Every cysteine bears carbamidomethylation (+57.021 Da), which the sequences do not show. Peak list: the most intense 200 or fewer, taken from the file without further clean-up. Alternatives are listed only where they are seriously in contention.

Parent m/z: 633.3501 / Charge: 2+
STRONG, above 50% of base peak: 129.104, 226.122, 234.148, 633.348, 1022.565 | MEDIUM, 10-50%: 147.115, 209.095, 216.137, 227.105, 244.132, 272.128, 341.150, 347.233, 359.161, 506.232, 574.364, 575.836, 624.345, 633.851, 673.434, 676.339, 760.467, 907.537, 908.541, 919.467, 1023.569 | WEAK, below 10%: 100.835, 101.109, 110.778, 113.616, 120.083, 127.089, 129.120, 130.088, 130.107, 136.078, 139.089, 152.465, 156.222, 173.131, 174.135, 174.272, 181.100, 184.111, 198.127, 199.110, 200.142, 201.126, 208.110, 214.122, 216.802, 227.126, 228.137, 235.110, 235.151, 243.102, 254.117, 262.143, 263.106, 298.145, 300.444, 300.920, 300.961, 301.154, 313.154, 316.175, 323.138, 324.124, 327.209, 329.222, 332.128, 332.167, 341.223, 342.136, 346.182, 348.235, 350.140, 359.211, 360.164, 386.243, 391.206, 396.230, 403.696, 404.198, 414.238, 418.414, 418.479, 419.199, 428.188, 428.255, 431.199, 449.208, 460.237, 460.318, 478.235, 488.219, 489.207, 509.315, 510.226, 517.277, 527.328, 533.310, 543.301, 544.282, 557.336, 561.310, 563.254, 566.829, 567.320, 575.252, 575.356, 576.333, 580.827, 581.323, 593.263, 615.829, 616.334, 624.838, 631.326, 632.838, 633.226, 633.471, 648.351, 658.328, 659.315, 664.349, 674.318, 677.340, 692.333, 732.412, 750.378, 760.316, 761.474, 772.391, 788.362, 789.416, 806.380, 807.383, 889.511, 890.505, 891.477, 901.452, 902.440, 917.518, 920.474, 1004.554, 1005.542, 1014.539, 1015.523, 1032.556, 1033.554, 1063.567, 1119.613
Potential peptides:
#1 DKDFSVNIISK - secure
Modifications: none
Monoisotopic mass: 1264.6663 Da
Matched intensity: 81%
Bonds covered: 10 of 10
Taxon: Brochothrix thermosphacta
Neutral mass: 1264.686 Da
Order taken from the database: none
Annotated peaks: 147.115 = y1; 234.148 = y2; 347.233 = y3; 460.318 = y4; 574.364 = y5; 673.434 = y6; 760.467 = y7; 907.537 = y8; 1022.565 = y9; 575.836 = y10++; 244.132 = b2; 359.161 = b3; 506.232 = b4; 593.263 = b5; 692.333 = b6; 806.380 = b7; 403.696 = b7++; 919.467 = b8; 460.237 = b8++; 1032.556 = b9; 129.104 = y1-H2O; 130.088 = y1-NH3; 329.222 = y3-H2O; 557.336 = y5-NH3; 1004.554 = y9-H2O; 1005.542 = y9-NH3; 566.829 = y10-H2O++; 567.320 = y10-NH3++; 226.122 = b2-H2O; 227.105 = b2-NH3; 341.150 = b3-H2O; 342.136 = b3-NH3; 488.219 = b4-H2O; 489.207 = b4-NH3; 575.252 = b5-H2O; 674.318 = b6-H2O; 788.362 = b7-H2O; 901.452 = b8-H2O; 902.440 = b8-NH3; 1014.539 = b9-H2O; 1015.523 = b9-NH3; 216.137 = a2; 478.235 = a4; 624.345 = precursor-H2O++; 624.838 = precursor-NH3++; 633.348 = precursor++; 173.131 = internal IS-CO; 200.142 = internal NI-CO; 201.126 = internal IS; 214.122 = internal VN; 228.137 = internal NI; 235.110 = internal FS; 263.106 = internal DF; 301.154 = internal SVN; 327.209 = internal VNI; 332.128 = internal DFS-H2O; 341.223 = internal NII; 350.140 = internal DFS; 391.206 = internal KDF; 414.238 = internal SVNI; 428.255 = internal NIIS; 449.208 = internal DFSV; 101.109 = immonium K; 120.083 = immonium F; 130.107 = y1-H2O 13C; 227.126 = b2-H2O 13C; 235.151 = y2 13C; 348.235 = y3 13C; 360.164 = b3 13C; 404.198 = b7++ 13C; 576.333 = y10++ 13C; 633.851 = precursor++ 13C; 761.474 = y7 13C; 807.383 = b7 13C; 908.541 = y8 13C; 920.474 = b8 13C; 1023.569 = y9 13C; 1033.554 = b9 13C

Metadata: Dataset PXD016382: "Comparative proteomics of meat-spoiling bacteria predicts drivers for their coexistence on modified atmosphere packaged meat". Conditions of this sample: material: bacterial cells; medium: meat simulation medium; time: exponential growth phase. Protein cleavage by trypsin. The instrument was Q Exactive HF-X, and the fragmentation method was HCD.